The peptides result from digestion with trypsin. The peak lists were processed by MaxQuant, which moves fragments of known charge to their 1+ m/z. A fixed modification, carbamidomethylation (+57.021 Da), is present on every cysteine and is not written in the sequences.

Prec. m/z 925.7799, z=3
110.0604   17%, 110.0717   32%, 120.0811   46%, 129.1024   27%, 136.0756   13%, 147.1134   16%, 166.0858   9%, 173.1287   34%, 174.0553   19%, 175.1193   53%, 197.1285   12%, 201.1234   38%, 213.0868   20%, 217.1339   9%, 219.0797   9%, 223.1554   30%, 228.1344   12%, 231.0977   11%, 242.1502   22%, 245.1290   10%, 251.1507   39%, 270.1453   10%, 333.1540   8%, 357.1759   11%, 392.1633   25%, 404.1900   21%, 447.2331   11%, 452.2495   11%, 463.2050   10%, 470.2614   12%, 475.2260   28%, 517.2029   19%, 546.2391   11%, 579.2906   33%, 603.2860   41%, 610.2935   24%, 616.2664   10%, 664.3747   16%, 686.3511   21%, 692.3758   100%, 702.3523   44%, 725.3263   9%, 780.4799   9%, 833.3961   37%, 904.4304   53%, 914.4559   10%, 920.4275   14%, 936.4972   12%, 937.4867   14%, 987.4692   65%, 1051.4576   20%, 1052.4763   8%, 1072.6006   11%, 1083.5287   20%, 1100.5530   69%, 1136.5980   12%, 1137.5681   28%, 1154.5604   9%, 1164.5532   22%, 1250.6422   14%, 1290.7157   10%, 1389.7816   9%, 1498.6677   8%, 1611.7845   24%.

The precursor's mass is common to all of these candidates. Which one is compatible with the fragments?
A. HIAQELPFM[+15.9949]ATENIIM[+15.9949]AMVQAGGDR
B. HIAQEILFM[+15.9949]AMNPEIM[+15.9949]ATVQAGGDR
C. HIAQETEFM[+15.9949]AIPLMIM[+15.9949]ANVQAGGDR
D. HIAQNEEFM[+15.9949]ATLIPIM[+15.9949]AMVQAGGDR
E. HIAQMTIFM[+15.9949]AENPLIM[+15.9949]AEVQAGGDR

Option A, HIAQELPFM[+15.9949]ATENIIM[+15.9949]AMVQAGGDR. b and y ions that find a matching peak: 17 for A, 8 for B, 7 for C, 11 for D and 6 for E.

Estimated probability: 0.99
Peaks accounted for:
mz,ion
175.1193,y1
404.1900,y4
475.2260,y5
603.2860,y6
702.3523,y7
833.3961,y8
904.4304,y9
1051.4576,y10
1164.5532,y11
920.4275,y17 2+
251.1507,b2
579.2906,b5
692.3758,b6
936.4972,b8
1083.5287,b9
1154.5604,b10
1611.7845,b14
987.4692,y10-CH4SO
1100.5530,y11-CH4SO
223.1554,a2
664.3747,a6
213.0868,internal TE-H2O
217.1339,internal PF-CO
219.0797,internal M[+15.9949]A
228.1344,internal NI
231.0977,internal TE
245.1290,internal PF
357.1759,internal ENI
392.1633,internal PFM[+15.9949]
463.2050,internal PFM[+15.9949]A
470.2614,internal ENII
110.0717,immonium H
120.0811,immonium F